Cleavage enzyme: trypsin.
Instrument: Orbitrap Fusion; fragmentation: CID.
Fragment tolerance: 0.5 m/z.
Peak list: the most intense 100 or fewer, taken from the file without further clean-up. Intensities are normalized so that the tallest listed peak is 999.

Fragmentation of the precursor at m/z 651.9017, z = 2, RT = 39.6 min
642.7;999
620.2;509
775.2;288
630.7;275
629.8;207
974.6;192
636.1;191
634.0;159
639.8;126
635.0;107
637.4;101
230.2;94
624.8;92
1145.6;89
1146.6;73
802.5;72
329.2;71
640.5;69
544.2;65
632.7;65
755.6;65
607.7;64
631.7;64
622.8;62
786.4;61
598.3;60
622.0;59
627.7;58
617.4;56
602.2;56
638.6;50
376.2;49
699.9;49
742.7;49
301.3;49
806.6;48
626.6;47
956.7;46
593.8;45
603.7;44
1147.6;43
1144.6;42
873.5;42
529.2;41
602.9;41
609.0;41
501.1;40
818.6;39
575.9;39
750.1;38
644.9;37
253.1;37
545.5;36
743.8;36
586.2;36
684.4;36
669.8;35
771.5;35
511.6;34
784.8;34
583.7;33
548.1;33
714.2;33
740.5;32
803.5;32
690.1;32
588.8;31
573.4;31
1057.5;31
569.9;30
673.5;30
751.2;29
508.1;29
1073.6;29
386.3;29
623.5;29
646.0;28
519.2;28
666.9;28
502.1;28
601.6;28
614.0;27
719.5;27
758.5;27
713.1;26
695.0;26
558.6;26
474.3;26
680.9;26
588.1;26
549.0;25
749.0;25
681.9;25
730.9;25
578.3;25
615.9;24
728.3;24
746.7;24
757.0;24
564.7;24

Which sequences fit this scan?
[TMT6plex]-VTATALK[Acetyl]TAR
Probability: 99%

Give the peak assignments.
301.3 (a1+), 642.7 (p-H2O++), 673.5 (b5+), 684.4 (y6-NH3+), 786.4 (b6+), 802.5 (y7+), 803.5 (y7+ M+1), 873.5 (y8+), 974.6 (y9+)

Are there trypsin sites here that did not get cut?
Zero missed sites.